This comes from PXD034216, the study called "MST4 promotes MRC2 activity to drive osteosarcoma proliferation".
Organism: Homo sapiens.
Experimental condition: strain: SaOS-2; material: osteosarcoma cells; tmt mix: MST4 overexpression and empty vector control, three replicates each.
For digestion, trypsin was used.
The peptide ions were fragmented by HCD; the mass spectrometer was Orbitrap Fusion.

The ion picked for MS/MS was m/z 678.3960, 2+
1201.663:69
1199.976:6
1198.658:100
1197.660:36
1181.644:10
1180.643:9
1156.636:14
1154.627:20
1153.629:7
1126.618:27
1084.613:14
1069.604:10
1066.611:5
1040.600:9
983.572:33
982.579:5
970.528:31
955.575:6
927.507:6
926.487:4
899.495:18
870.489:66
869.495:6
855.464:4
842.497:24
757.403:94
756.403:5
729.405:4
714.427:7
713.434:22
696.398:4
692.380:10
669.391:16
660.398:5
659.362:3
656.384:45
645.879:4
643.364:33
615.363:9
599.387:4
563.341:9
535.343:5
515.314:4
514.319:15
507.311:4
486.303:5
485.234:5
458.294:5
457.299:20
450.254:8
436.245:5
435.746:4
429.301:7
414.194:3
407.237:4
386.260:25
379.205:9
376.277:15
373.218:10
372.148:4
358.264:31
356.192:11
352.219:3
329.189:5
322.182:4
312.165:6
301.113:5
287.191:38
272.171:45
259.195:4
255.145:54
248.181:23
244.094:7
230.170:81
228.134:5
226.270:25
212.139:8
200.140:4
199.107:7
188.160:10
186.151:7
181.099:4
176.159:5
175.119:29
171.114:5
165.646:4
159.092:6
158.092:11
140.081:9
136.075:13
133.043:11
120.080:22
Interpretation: [+229.1629]-GVAGENLLTPR, 0.99
Theoretical neutral mass: 1354.7772 Da | Mass error: +0.2 ppm | Explained intensity: 56% | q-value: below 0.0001 | Taxon: Homo sapiens | Stretches of unproven order: none
Assignments:
ion	m/z
y1-NH3	158.092
internal-VA	171.114
y1	175.119
internal-TP-H2O	181.099
internal-TP	199.107
internal-NL-CO	200.140
internal-NL	228.134
cleaved tag	230.170
internal-EN	244.094
y2-NH3	255.145
a1	259.195
y2	272.171
b1	287.191
internal-GEN	301.113
y3-NH3	356.192
a2	358.264
y3	373.218
b2	386.260
a3	429.301
y8²⁺	450.254
b3	457.299
y4	486.303
b4	514.319
y5	599.387
a5	615.363
b5	643.364
prec-H2O²⁺	669.391
y6-NH3	696.398
y6	713.434
a6	729.405
b6	757.403
a7	842.497
b7	870.489
y8	899.495
a8	955.575
y9	970.528
b8	983.572
b9-H2O	1066.611
y10	1069.604
b9	1084.613